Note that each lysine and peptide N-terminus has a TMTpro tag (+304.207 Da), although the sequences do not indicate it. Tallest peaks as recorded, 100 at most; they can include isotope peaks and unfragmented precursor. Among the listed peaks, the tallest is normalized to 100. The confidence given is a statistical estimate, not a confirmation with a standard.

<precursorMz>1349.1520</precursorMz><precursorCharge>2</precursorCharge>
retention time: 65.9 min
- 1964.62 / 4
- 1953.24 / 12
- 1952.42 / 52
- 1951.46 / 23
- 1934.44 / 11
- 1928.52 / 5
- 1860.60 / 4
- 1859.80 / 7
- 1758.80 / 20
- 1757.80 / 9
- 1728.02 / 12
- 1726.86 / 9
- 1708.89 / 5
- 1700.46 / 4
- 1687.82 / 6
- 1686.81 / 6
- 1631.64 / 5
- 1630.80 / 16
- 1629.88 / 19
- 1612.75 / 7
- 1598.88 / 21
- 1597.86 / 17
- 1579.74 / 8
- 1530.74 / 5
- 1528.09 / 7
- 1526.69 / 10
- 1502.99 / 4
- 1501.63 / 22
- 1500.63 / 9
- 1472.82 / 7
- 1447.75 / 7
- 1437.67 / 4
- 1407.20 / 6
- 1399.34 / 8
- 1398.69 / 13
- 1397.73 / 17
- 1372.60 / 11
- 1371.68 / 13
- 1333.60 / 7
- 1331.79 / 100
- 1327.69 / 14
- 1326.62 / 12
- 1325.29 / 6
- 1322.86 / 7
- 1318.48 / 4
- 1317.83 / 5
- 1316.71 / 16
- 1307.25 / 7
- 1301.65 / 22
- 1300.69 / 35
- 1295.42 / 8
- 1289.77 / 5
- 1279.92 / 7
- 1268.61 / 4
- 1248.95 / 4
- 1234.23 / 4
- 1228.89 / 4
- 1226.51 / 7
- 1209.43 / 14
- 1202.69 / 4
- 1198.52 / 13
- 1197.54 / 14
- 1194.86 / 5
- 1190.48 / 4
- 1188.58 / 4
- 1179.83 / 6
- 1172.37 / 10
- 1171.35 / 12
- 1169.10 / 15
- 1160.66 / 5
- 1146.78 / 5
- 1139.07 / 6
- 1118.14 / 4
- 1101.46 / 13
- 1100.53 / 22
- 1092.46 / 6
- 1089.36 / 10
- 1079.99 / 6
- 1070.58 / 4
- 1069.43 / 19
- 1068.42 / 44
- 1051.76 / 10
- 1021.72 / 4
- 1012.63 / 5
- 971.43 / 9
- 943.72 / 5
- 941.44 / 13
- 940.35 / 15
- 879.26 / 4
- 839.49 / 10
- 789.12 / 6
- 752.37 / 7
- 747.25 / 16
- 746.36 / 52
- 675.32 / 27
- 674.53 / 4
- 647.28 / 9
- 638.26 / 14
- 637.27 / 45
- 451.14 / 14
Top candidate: GPSEAPQEAEAEEGATSDGEK (very strong, 99%)
Molecular formula: C99[13C]14H179N25[15N]4O46 | Monoisotopic mass: 2696.2910 Da | Error: -0.6 ppm | Matched intensity: 53% | Backbone bonds with an ion: 15 of 20 | Source protein: A-kinase anchor protein 12 (Akap12, Q9WTQ5) | Measured neutral mass: 2696.289 Da
Annotated peaks:
ion	m/z
y1	451.14
y3	637.27
y3 isotope	638.26
a4	647.28
b4	675.32
b5	746.36
b5 isotope	747.25
y4	752.37
y5	839.49
y6	940.35
b7	971.43
y8	1068.42
y8 isotope	1069.43
b8	1100.53
b8 isotope	1101.46
b9	1171.35
b9 isotope	1172.37
y9	1197.54
y9 isotope	1198.52
b10	1300.69
b10 isotope	1301.65
y10	1326.62
b11	1371.68
b11 isotope	1372.60
y11	1397.73
y11 isotope	1398.69
b12	1500.63
y12	1526.69
y13-H2O	1579.74
y13	1597.86
y13 isotope	1598.88
b13-NH3	1612.75
b13	1629.88
b13 isotope	1630.80
b14	1686.81
b14 isotope	1687.82
y14-H2O	1708.89
y14	1726.86
y14 isotope	1728.02
b15	1757.80

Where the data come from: In terms of species, the sample is from Mus musculus. Sample details: strain: E14 embryonic stem cells, DPY30-mAID; material: cells; extract: immunoprecipitate; mixed conditions: vehicle (DMSO) 0 h and auxin 8 h; anti-RNA polymerase II and IgG control pull-downs. The sample was digested using trypsin. Spectra were recorded on Orbitrap Fusion Lumos using CID fragmentation. Fragment masses are of low resolution, good to about 0.5 m/z.